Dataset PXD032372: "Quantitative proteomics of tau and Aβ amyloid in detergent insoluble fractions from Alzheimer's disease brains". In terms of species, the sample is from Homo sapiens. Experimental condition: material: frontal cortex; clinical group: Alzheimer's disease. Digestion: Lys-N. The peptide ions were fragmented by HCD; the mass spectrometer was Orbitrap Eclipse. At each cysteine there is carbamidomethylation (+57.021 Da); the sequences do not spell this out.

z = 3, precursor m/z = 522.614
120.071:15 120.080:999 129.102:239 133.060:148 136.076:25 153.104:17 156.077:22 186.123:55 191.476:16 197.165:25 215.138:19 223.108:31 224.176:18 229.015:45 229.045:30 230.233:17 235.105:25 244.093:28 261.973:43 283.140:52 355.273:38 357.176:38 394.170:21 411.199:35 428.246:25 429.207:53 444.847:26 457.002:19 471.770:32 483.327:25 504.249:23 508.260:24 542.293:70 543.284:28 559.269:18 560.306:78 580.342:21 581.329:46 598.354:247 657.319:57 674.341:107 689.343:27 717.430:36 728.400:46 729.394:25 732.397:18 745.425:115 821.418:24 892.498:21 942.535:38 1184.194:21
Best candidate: KLLQDFFNGKELN - very high, 99%
Molecular formula: C72H112N18O21
Monoisotopic mass: 1564.8249 Da
Cleavages seen: 7 of 12
Observed mass: 1564.820 Da
What each peak is:
120.071 15 ?
120.080 999 immonium F
129.102 239 ?
133.060 148 y1
136.076 25 ?
153.104 17 ?
156.077 22 ?
186.123 55 GK internal
191.476 16 ?
197.165 25 ?
215.138 19 ?
223.108 31 ?
224.176 18 b2-18
229.015 45 ?
229.045 30 ?
230.233 17 ?
235.105 25 ?
244.093 28 QD internal
261.973 43 ?
283.140 52 ?
355.273 38 b3
357.176 38 y3-18
394.170 21 ?
411.199 35 ?
428.246 25 ?
429.207 53 NGKE internal
444.847 26 ?
457.002 19 ?
471.770 32 ?
483.327 25 b4
504.249 23 LQDF internal
508.260 24 ?
542.293 70 y5-18
543.284 28 y5-17
559.269 18 ?
560.306 78 y5
580.342 21 b5-18
581.329 46 b5-17
598.354 247 b5
657.319 57 y6-17
674.341 107 y6
689.343 27 ?
717.430 36 a6
728.400 46 b6-17
729.394 25 ?
732.397 18 ?
745.425 115 b6
821.418 24 y7
892.498 21 b7
942.535 38 ?
1184.194 21 ?